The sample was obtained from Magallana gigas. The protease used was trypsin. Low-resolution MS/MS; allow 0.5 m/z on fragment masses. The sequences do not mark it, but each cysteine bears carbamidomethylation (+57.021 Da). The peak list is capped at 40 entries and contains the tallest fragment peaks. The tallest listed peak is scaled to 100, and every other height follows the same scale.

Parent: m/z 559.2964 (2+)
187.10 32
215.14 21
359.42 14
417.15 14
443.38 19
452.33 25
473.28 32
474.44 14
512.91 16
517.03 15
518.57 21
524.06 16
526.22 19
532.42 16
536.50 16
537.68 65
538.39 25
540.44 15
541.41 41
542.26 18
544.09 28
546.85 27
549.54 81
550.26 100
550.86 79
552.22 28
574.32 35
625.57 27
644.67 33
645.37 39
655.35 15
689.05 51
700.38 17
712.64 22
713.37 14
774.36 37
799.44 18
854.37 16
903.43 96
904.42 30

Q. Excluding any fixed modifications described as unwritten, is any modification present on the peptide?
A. No, nothing to report.

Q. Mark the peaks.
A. 473.28 = y4, 574.32 = y5, 645.37 = y6, 774.36 = y7, 903.43 = y8, 452.33 = y8^2, 215.14 = b2, 443.38 = y8-H2O^2, 526.22 = b5-H2O, 854.37 = b8-H2O, 187.10 = a2, 550.26 = parent-H2O^2, 474.44 = y4 M+1, 904.42 = y8 M+1

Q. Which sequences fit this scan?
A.
1. TLEEATNLAR (firm)

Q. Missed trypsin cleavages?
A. Count: 0.